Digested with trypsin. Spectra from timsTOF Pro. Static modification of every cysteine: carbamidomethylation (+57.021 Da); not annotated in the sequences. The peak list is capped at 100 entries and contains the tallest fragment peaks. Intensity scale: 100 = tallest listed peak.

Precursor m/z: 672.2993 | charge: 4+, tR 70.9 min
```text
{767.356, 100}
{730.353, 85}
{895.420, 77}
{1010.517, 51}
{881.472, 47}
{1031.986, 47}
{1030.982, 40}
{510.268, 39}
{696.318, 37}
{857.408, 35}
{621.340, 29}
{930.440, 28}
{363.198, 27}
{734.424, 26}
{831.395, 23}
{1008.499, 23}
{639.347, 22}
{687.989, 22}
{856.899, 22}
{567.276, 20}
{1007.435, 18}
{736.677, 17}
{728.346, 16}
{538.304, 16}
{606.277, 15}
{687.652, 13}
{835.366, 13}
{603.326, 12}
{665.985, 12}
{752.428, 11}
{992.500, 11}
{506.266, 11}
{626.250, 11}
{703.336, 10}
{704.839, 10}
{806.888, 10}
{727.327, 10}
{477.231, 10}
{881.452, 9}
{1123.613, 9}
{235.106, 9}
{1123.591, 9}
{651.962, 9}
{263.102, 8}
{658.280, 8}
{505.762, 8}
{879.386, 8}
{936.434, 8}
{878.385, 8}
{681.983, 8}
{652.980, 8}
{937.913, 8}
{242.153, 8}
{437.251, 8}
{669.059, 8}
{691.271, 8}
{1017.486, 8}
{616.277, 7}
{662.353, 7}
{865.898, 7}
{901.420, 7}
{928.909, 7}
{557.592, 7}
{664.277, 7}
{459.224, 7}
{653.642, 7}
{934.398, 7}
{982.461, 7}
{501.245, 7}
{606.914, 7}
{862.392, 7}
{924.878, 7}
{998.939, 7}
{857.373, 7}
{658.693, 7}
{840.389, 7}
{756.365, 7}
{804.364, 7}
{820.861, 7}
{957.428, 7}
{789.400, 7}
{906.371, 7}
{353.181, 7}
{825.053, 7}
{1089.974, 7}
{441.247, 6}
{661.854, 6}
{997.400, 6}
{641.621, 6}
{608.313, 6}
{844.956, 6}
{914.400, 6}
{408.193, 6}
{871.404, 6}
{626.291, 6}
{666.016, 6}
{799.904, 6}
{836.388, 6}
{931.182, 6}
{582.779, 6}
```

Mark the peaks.
| m/z | ion |
|---|---|
| 363.198 | y3 +TSR |
| 510.268 | y4 +F |
| 730.353 | y6 +GY |
| 831.395 | y7 +T |
| 1017.486 | y8 +W |
| 582.779 | y9(2+) +F |
| 728.346 | y12(2+) +PHG |
| 982.461 | y16(2+) |
| 1030.982 | y17(2+) +P |
| 687.652 | y17(3+) |
| 736.677 | y18(3+) +F |
| 862.392 | y21(3+) +DDF |
| 626.250 | b5 |
| 835.366 | b14(2+) |
| 1007.435 | b17(2+) +WTG |
| 856.899 | y14-NH3(2+) |
| 408.193 | int. FPY |
| 606.277 | int. PYAHH |
| 703.336 | int. PYAHHP |
| 687.989 | y17(3+) 13C |
| 857.408 | y14-NH3(2+) 13C |

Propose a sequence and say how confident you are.
1) TDDFFPYAHHPHGFWTGYFTSR 0.99

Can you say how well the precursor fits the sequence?
The expected m/z is 672.3029, making the error -5.4 ppm.

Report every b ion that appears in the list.
b5, b14 and b17.

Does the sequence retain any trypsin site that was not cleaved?
None.

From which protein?
alpha-mannosidase (QVE165_LOCUS36272, A0A815KK30, Adineta steineri), residues 350 to 371; number of other genes with the same peptide: 8.